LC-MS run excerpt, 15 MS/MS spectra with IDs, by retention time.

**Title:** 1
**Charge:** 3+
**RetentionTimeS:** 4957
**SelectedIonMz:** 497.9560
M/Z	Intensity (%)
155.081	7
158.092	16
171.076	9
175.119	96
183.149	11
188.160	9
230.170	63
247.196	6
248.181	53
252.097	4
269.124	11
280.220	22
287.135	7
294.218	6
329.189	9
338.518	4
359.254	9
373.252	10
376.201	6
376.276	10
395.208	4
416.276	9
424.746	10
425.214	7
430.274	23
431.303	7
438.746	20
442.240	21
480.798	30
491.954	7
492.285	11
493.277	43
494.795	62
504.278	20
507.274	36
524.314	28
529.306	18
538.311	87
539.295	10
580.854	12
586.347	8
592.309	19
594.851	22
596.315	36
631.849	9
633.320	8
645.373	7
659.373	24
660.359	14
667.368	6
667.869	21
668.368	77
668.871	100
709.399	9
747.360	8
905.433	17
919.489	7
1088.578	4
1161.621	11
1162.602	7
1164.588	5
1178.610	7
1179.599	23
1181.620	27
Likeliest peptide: (+229.16)-K(+229.16)GTNESLER
Probability correct: 0.99
Precursor mass error: +0.2 ppm; Explained intensity: 39%; Peptide ends: one end was not made by the enzyme
Peak identities:
y1-NH3: 158.09
y1: 175.12
intact tag: 230.17
y2-NH3: 287.14
b1²⁺: 294.22
b3²⁺: 373.25
b4²⁺: 430.27
parent-H2O³⁺: 491.95
parent-NH3³⁺: 492.29
b5²⁺: 494.80
y4: 504.28
b6-H2O²⁺: 529.31
b6²⁺: 538.31
b7²⁺: 594.85
y5: 633.32
b8²⁺: 659.37
y6: 747.36
y8: 905.43

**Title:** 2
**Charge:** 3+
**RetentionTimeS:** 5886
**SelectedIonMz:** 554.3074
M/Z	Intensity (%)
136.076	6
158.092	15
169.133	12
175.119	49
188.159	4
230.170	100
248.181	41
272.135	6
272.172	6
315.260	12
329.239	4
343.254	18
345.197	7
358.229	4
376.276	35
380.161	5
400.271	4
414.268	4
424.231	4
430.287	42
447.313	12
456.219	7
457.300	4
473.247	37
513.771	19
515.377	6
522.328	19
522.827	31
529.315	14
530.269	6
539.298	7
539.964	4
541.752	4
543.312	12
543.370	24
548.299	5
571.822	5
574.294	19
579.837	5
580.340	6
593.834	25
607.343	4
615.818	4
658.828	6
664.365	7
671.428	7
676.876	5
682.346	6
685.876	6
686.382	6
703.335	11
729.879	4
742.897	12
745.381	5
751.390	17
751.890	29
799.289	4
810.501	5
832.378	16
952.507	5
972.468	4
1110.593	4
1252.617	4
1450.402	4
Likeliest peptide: (+229.16)-ISLQREETPSNR selected as M+2
Probability correct: 0.99
Explained intensity: 55%
Peak identities:
y1-NH3: 158.09
y1: 175.12
intact tag: 230.17
y2-NH3: 272.14
a1: 315.26
b1: 343.25
b5²⁺: 414.27
b2: 430.29
y4-NH3: 456.22
y4: 473.25
a3: 515.38
b7²⁺: 543.31
b3: 543.37
y5: 574.29
b8²⁺: 593.83
y11²⁺: 658.83
b4: 671.43
b10-H2O²⁺: 676.88
b10²⁺: 685.88
b10²⁺+i: 686.38
y6: 703.34
b11²⁺: 742.90
b5-NH3: 810.50
y7: 832.38

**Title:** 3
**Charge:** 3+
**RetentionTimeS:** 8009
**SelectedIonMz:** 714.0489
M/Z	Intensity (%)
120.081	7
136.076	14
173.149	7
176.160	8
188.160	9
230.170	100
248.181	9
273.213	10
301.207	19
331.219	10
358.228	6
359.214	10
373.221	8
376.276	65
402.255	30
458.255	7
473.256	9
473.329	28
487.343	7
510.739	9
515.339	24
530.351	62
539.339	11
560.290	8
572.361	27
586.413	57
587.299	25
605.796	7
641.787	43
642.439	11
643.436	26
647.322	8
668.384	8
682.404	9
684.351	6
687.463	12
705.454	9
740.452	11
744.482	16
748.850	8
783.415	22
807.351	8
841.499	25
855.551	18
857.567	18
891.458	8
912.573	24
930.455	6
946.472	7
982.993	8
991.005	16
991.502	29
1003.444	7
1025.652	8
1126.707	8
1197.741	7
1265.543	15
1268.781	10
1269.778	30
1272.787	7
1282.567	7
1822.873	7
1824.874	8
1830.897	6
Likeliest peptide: (+229.16)-ENSSC(+57.02)GRFDITIGPK(+229.16) selected as M+1
Probability correct: 0.99
Explained intensity: 43%
Peak identities:
Imm-F: 120.08
intact tag: 230.17
a1: 331.22
b1: 359.21
y1: 376.28
b2: 473.26
y2: 473.33
b7²⁺: 510.74
y3: 530.35
b3: 560.29
b9²⁺: 641.79
y4: 643.44
b4: 647.32
y5: 744.48
b11²⁺: 748.85
b5: 807.35
y6: 857.57
b7-NH3: 1003.44
b9-NH3: 1265.54
b9: 1282.57

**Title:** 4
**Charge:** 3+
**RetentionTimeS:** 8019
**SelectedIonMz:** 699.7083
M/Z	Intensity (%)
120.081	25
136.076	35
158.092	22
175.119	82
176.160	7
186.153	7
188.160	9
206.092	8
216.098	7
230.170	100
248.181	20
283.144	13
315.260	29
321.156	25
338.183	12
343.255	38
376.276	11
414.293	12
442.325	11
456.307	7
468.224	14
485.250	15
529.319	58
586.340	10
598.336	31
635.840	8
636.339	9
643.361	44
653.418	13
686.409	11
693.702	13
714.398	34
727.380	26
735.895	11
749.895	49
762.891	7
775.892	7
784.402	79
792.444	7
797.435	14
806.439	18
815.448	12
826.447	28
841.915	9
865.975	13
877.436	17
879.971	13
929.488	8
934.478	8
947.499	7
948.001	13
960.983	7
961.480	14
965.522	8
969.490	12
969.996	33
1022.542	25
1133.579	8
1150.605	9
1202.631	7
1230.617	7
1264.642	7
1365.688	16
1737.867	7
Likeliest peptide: (+229.16)-LADGGATNQGRVEIFYR selected as M+1
Probability correct: 0.99
Explained intensity: 79%
Peak identities:
Imm-F: 120.08
Imm-Y: 136.08
y1-NH3: 158.09
y1: 175.12
int TN: 216.10
intact tag: 230.17
a1: 315.26
y2-NH3: 321.16
y2: 338.18
b1: 343.26
b2: 414.29
y3-NH3: 468.22
y3: 485.25
b3: 529.32
b4: 586.34
y4: 598.34
b11²⁺: 635.84
b11²⁺+i: 636.34
b5: 643.36
a6: 686.41
parent-NH3³⁺: 693.70
b6: 714.40
y5: 727.38
b13²⁺: 749.90
y14-NH3²⁺: 775.89
y14²⁺: 784.40
b7-H2O: 797.44
b14²⁺: 806.44
b7: 815.45
y6: 826.45
y15²⁺: 841.92
y16²⁺: 877.44
b15²⁺: 879.97
b8: 929.49
y7-NH3: 965.52
y8-NH3: 1022.54
y9-NH3: 1150.61
y10-NH3: 1264.64
y11-NH3: 1365.69

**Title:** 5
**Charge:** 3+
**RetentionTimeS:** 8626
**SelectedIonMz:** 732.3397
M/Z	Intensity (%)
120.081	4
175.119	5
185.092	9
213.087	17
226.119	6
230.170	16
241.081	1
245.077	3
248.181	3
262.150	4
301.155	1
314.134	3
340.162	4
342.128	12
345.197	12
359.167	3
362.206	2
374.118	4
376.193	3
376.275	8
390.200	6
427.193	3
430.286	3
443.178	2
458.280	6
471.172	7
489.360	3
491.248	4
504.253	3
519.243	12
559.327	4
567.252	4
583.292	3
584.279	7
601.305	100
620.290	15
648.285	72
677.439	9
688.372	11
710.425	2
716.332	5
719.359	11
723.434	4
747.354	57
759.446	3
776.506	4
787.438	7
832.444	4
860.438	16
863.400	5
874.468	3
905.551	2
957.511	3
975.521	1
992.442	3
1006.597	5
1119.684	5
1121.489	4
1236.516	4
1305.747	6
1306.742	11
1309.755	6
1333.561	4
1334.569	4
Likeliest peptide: (+229.16)-C(+57.02)EEVIPDEEFDPQNSR selected as M+2
Probability correct: 0.99
Explained intensity: 77%
Peak identities:
Imm-F: 120.08
y1: 175.12
int PD-CO: 185.09
int PD: 213.09
int PQ: 226.12
intact tag: 230.17
int DE: 245.08
y2: 262.15
y5²⁺: 301.16
int PQN: 340.16
int PDE: 342.13
y3-NH3: 359.17
a1: 362.21
int DEE: 374.12
y3: 376.19
b1: 390.20
int PQNS: 427.19
int PDEE: 471.17
a2: 491.25
y4: 504.25
b2: 519.24
y5-H2O: 583.29
y5-NH3: 584.28
y5: 601.31
a3: 620.29
b3: 648.29
y6: 716.33
a4: 719.36
b4: 747.35
a5: 832.44
b5: 860.44
y7: 863.40
y8: 992.44
y9: 1121.49
y10: 1236.52
y11: 1333.56
y11+i: 1334.57

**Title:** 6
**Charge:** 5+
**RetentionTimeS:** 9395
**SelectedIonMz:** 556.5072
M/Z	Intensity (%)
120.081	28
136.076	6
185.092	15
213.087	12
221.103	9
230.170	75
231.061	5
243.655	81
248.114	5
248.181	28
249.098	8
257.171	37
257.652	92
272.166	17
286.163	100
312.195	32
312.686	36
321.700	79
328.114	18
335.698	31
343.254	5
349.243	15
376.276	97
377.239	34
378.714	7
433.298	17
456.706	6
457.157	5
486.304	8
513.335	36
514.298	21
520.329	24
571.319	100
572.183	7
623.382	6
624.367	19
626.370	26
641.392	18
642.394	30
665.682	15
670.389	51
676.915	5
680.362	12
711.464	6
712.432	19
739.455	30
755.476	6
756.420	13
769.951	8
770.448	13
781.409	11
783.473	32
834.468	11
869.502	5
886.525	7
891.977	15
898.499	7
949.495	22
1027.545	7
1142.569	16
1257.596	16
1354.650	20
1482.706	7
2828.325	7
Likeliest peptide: (+229.16)-FHGVLPDDEDALRTLIDQHK(+229.16) selected as M+1
Probability correct: 0.99
Explained intensity: 70%
Peak identities:
Imm-F: 120.08
int PD-CO: 185.09
int PD: 213.09
intact tag: 230.17
int DD: 231.06
y2²⁺: 257.17
b2²⁺: 257.65
b3²⁺: 286.16
y3-NH3²⁺: 312.69
int PDD: 328.11
b4²⁺: 335.70
a1: 349.24
y1: 376.28
b1: 377.24
y4²⁺: 378.71
int PDDE: 457.16
a2: 486.30
y2: 513.34
b2: 514.30
b3: 571.32
int PDDED: 572.18
y3-H2O: 623.38
y3-NH3: 624.37
y3: 641.39
a4: 642.39
y15³⁺: 665.68
b4: 670.39
y9²⁺: 676.92
y10²⁺: 712.43
a5: 755.48
y4: 756.42
y11²⁺: 769.95
y11²⁺+i: 770.45
b5: 783.47
y12²⁺: 834.47
y5: 869.50
y13²⁺: 891.98
y14²⁺: 949.50
b10: 1354.65

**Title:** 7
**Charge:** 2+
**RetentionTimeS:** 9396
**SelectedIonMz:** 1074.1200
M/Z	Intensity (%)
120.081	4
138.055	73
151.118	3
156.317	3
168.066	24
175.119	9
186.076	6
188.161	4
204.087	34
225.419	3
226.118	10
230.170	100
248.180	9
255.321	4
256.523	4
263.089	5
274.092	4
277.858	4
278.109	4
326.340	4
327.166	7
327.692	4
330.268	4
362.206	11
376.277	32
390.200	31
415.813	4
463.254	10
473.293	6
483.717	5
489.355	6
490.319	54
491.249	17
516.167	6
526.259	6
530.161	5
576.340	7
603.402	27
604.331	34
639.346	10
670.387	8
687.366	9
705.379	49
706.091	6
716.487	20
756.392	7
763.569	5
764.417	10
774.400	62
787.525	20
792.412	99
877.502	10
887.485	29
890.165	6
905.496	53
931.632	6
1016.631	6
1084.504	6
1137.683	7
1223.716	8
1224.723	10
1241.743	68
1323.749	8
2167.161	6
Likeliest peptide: (+229.16)-C(+57.02)TLTSIPQTQALLNK(+229.16) selected as M+1
Probability correct: 0.99
Explained intensity: 72%
Peak identities:
int PQ: 226.12
intact tag: 230.17
int PQT: 327.17
a1: 362.21
y1: 376.28
b1: 390.20
a2: 463.25
y2-NH3: 473.29
y2: 490.32
b2: 491.25
int PQTQA: 526.26
a3: 576.34
y3: 603.40
b3: 604.33
int PQTQAL: 639.35
b4-H2O: 687.37
b4: 705.38
y4: 716.49
a5: 764.42
b5-H2O: 774.40
y5: 787.53
b5: 792.41
a6: 877.50
b6-H2O: 887.49
b6: 905.50
y7: 1016.63
y9-NH3: 1224.72
y9: 1241.74

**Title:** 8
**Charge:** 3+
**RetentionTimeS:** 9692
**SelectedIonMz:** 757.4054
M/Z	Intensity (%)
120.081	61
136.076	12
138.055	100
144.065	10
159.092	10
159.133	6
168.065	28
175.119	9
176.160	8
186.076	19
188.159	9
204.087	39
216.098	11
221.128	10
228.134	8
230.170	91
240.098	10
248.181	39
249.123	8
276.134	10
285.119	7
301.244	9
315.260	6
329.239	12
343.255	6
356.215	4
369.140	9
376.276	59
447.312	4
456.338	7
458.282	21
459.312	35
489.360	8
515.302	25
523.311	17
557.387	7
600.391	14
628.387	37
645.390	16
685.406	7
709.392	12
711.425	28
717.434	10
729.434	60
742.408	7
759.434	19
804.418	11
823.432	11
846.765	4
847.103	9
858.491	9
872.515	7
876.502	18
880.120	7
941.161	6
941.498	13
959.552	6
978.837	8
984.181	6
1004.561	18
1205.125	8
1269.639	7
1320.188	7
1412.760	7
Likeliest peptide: (+229.16)-VEGLTFQQNSLNWM(+15.99)K(+229.16) selected as M+1
Probability correct: 0.90
Competing matches: (+229.16)-VEGLTFQQN(+0.98)SLNWM(+15.99)K(+229.16) (0.05)
Deamidation and a 13C precursor both add about 1 Da.
Explained intensity: 54%
Peak identities (best match):
Imm-F: 120.08
Imm-W: 159.09
intact tag: 230.17
a1: 301.24
b1: 329.24
y1: 376.28
b2: 458.28
y2-CH4SO: 459.31
b3: 515.30
y2: 523.31
a4: 600.39
b4: 628.39
y3-CH4SO: 645.39
y3: 709.39
b5-H2O: 711.43
b5: 729.43
y4-CH4SO: 759.43
y4: 823.43
b6-H2O: 858.49
y5-CH4SO: 872.52
b6: 876.50
y6-CH4SO: 959.55
b7: 1004.56

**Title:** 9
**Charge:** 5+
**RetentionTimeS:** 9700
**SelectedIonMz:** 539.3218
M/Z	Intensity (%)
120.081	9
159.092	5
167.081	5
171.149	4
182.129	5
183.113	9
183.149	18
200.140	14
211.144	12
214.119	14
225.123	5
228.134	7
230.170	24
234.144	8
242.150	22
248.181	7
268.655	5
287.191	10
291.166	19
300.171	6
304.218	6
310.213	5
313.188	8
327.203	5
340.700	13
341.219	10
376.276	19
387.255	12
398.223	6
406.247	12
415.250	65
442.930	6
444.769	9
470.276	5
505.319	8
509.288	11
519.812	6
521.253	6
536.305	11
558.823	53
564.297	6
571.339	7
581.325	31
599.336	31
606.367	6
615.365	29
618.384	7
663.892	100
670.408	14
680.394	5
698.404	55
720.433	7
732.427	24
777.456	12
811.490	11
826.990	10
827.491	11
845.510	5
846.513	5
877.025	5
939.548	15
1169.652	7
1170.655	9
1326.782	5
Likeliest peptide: (+229.16)-GQPSVLQVVNLPIVERPVC(+57.02)K(+229.16) selected as M+2
Probability correct: 0.99
Explained intensity: 79%
Peak identities:
int LP-CO: 183.15
int QV-CO: 200.14
int LP: 211.14
int VN: 214.12
int QV: 228.13
intact tag: 230.17
int LQ: 242.15
y2²⁺: 268.66
b1: 287.19
int PIV: 310.21
int VVN: 313.19
int QVV: 327.20
int VLQ: 341.22
y1: 376.28
a2: 387.26
b2-NH3: 398.22
b2: 415.25
y9³⁺: 442.93
y5²⁺: 444.77
y6²⁺: 509.29
y2: 536.31
y7²⁺: 558.82
a4: 571.34
b4-H2O: 581.33
b4: 599.34
y8²⁺: 615.37
y9²⁺: 663.89
a5: 670.41
b5-H2O: 680.39
b5: 698.40
y10²⁺: 720.43
y4: 732.43
y11²⁺: 777.46
b6: 811.49
y12²⁺: 826.99
y12²⁺+i: 827.49
b7: 939.55
y9: 1326.78

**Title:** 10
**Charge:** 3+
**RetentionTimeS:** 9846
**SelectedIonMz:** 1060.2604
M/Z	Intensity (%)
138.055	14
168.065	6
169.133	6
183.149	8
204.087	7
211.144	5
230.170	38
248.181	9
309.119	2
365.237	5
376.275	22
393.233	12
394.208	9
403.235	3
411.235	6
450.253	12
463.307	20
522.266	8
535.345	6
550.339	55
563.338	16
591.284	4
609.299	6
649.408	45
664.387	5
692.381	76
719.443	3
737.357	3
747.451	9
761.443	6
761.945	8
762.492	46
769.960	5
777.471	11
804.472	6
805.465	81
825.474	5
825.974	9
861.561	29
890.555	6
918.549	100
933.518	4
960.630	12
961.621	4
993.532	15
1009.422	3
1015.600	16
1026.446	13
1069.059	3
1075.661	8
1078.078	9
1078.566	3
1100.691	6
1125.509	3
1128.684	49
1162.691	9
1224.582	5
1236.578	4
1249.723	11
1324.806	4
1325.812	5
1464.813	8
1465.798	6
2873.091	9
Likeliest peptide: (+229.16)-YGIEILPLPVM(+15.99)GGQSQSSDVVIVSSK(+229.16) selected as M+1
Probability correct: 0.98
Explained intensity: 77%
Peak identities:
int LP-CO: 183.15
int LP: 211.14
intact tag: 230.17
a1: 365.24
y1: 376.28
b1: 393.23
b2: 450.25
y2: 463.31
a3: 535.35
y3: 550.34
b3: 563.34
y4: 649.41
a4: 664.39
b4: 692.38
y5: 762.49
a5: 777.47
b5: 805.47
y6: 861.56
a6: 890.56
b6: 918.55
y7: 960.63
b7: 1015.60
y8: 1075.66
a8: 1100.69
b8: 1128.68
y9: 1162.69
y10: 1249.72
b10: 1324.81
b10+i: 1325.81
y12: 1464.81

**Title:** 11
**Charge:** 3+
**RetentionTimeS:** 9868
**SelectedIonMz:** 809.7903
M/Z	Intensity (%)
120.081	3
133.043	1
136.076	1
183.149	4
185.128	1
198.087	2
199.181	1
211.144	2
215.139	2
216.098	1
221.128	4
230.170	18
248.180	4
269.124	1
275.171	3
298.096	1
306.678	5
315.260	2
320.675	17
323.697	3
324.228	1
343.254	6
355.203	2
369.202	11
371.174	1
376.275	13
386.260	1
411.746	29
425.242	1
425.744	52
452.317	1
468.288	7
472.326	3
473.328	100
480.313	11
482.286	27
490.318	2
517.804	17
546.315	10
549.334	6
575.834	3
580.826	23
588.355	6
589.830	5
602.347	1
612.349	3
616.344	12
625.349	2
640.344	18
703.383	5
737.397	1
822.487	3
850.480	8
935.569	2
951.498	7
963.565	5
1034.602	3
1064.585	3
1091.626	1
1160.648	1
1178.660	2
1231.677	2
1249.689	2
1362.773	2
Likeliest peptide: (+229.16)-IHC(+57.02)PLLAGSALITFDDPK(+229.16) selected as M+1
Probability correct: 0.99
Explained intensity: 84%
Peak identities:
Imm-F: 120.08
Imm-C(cam): 133.04
int PL-CO: 183.15
int LA: 185.13
int AGS-H2O: 198.09
int PL: 211.14
int IT: 215.14
int AGS: 216.10
intact tag: 230.17
int HC(+57.02): 298.10
a1: 315.26
b3²⁺: 320.68
int PLL: 324.23
b1: 343.25
b4²⁺: 369.20
int C(+57.02)PL: 371.17
y1: 376.28
b5²⁺: 425.74
a2: 452.32
y2: 473.33
b2: 480.31
b6²⁺: 482.29
b7²⁺: 517.80
b8²⁺: 546.32
b9-H2O²⁺: 580.83
y3: 588.36
b9²⁺: 589.83
a3: 612.35
b10-H2O²⁺: 616.34
b10²⁺: 625.35
b3: 640.34
y4: 703.38
b4: 737.40
a5: 822.49
b5: 850.48
a6: 935.57
y6: 951.50
b6: 963.57
b7: 1034.60
y7: 1064.59
b8: 1091.63
b9-H2O: 1160.65
b9: 1178.66
b10-H2O: 1231.68
b10: 1249.69
b11: 1362.77

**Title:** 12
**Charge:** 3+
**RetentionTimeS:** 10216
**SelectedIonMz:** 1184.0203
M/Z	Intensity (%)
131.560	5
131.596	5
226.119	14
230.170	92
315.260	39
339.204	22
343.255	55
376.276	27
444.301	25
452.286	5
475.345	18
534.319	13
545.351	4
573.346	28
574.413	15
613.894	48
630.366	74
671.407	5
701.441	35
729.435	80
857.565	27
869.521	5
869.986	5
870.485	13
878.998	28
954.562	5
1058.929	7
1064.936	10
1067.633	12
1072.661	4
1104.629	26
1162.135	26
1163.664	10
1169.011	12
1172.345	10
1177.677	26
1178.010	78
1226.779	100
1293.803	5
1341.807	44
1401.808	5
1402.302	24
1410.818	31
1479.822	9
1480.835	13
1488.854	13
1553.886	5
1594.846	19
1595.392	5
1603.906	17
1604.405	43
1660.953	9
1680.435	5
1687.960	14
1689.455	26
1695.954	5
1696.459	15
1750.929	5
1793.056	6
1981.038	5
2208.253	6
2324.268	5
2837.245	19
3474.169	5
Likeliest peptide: (+229.16)-ITEGVPQLLIVLTADRSGDDVRNPSVVVK(+229.16) selected as M+1
Probability correct: 0.99
Explained intensity: 83%
Peak identities:
int PQ: 226.12
intact tag: 230.17
a1: 315.26
int PQL: 339.20
b1: 343.26
y1: 376.28
b2: 444.30
int PQLL: 452.29
y2: 475.35
a3: 545.35
b3: 573.35
y3: 574.41
y9²⁺: 613.89
b4: 630.37
y10²⁺: 671.41
a5: 701.44
b5: 729.44
y6: 857.57
y14-H2O²⁺: 869.99
y14-NH3²⁺: 870.49
y14²⁺: 879.00
b8: 1067.63
b19²⁺: 1104.63
b20²⁺: 1162.14
parent-H2O³⁺: 1177.68
parent-NH3³⁺: 1178.01
y9: 1226.78
b10: 1293.80
y10: 1341.81
y24-H2O²⁺: 1401.81
y24-NH3²⁺: 1402.30
y24²⁺: 1410.82
b26-NH3²⁺: 1479.82
y26²⁺: 1488.85
y28-NH3²⁺: 1595.39
y28²⁺: 1603.91
y28²⁺+i: 1604.41
b15: 1793.06
b19: 2208.25

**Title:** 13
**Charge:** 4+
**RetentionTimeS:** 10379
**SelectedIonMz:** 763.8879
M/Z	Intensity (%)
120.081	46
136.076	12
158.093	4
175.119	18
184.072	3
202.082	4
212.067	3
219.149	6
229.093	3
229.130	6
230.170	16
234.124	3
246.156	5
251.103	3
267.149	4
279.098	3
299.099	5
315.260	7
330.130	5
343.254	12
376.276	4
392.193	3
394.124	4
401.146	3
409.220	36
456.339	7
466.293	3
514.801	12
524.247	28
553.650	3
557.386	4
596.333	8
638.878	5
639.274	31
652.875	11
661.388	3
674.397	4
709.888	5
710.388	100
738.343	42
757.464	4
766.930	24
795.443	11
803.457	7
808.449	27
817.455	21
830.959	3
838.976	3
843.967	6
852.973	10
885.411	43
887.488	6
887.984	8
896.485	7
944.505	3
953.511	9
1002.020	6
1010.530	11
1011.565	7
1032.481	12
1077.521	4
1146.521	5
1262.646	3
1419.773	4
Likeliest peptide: (+229.16)-ILTAERDYLDLTASNNFFVDDYAR selected as M+1
Probability correct: 0.99
Explained intensity: 89%
Peak identities:
Imm-F: 120.08
Imm-Y: 136.08
y1-NH3: 158.09
y1: 175.12
int SN-H2O: 184.07
int SN: 202.08
int NN: 229.09
y2-NH3: 229.13
intact tag: 230.17
y2: 246.16
int DY-CO: 251.10
int DY: 279.10
a1: 315.26
int VDD: 330.13
b1: 343.25
y3-NH3: 392.19
int DDY: 394.12
y3: 409.22
b2: 456.34
b7²⁺: 514.80
y4: 524.25
b3: 557.39
b8²⁺: 596.33
y5: 639.27
b9²⁺: 652.88
b10²⁺: 710.39
y6: 738.34
b5: 757.46
b11²⁺: 766.93
b12-H2O²⁺: 808.45
b12²⁺: 817.46
b13-H2O²⁺: 843.97
b13²⁺: 852.97
y7: 885.41
b14-H2O²⁺: 887.49
b14-H2O²⁺+i: 887.98
b14²⁺: 896.49
b15-H2O²⁺: 944.51
b15²⁺: 953.51
b16-NH3²⁺: 1002.02
b16²⁺: 1010.53
b7-NH3: 1011.57
y8: 1032.48
y9: 1146.52
b10: 1419.77

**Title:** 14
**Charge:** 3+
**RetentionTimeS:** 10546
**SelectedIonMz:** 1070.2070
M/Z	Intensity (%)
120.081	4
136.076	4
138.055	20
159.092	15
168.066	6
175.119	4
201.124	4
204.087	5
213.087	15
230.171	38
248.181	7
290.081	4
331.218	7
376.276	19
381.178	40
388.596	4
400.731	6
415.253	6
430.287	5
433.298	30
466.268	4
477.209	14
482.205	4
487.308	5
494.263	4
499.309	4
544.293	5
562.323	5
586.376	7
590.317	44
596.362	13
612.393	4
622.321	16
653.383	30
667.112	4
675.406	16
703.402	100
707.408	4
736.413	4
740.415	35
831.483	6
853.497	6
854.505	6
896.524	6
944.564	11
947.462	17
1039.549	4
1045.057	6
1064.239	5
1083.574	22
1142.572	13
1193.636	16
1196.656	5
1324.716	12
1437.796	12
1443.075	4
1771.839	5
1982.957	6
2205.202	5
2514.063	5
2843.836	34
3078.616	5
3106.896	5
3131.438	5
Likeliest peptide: (+229.16)-TVC(+57.02)LPPADLQLPDWTEC(+57.02)ELSGYGK(+229.16) selected as M+1
Probability correct: 0.99
Explained intensity: 66%
Peak identities:
Imm-Y: 136.08
Imm-W: 159.09
int LS: 201.12
int PD: 213.09
intact tag: 230.17
int EC(+57.02): 290.08
b1: 331.22
y1: 376.28
int PPAD: 381.18
b2: 430.29
y2: 433.30
int PPADL: 494.26
a3: 562.32
b3: 590.32
y3: 596.36
int PPADLQ: 622.32
y4: 653.38
a4: 675.41
b4: 703.40
y5: 740.42
y6: 853.50
y6+i: 854.51
b8: 1083.57
y8: 1142.57
b9: 1196.66
b10: 1324.72
b11: 1437.80

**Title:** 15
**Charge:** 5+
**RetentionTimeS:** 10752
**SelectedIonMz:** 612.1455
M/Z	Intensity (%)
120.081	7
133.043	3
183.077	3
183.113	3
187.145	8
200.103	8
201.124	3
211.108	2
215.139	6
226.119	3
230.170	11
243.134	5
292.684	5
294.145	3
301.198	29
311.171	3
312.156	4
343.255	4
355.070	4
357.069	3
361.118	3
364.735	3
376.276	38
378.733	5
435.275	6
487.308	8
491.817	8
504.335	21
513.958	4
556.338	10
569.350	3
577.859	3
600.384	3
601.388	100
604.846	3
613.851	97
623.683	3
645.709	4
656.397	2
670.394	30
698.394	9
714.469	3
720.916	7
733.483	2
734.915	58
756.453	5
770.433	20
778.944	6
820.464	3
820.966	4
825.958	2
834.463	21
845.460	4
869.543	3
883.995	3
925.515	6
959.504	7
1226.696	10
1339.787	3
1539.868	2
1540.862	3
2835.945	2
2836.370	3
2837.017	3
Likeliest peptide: (+229.16)-RIQEIIEDLEAQVTLEC(+57.02)AIPQK(+229.16) selected as M+2
Probability correct: 0.98
Explained intensity: 84%
Peak identities:
Imm-C(cam): 133.04
int VT-H2O: 183.11
int TL-CO: 187.15
int AQ: 200.10
int VT: 201.12
int TL: 215.14
int PQ: 226.12
intact tag: 230.17
int EI: 243.13
y3-NH3²⁺: 292.68
y3²⁺: 301.20
int EC(+57.02)A: 361.12
y1: 376.28
b4²⁺: 378.73
b5²⁺: 435.28
y2-NH3: 487.31
b6²⁺: 491.82
y2: 504.34
b7²⁺: 556.34
y3: 601.39
b8-H2O²⁺: 604.85
b8²⁺: 613.85
b9²⁺: 670.39
y4: 714.47
b10²⁺: 734.92
b4: 756.45
b11²⁺: 770.43
b12-NH3²⁺: 825.96
b12²⁺: 834.46
b5: 869.54
b13²⁺: 884.00
b14-H2O²⁺: 925.52
b8: 1226.70
b9: 1339.79
b11: 1539.87
b11+i: 1540.86

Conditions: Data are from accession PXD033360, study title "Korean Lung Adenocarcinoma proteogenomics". Taxon: Homo sapiens. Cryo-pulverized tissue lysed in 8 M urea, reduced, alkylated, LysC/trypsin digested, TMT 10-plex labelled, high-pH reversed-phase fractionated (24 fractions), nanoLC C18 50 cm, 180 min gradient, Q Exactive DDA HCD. Recorded for this sample: material: lung tissue; clinical group: never-smoker lung adenocarcinoma without EGFR or ALK alteration; extract: tryptic peptides, high-pH reversed-phase fraction, global proteome; fraction: 18. The digestion used trypsin. Spectra were acquired by HCD fragmentation; the instrument was Q Exactive.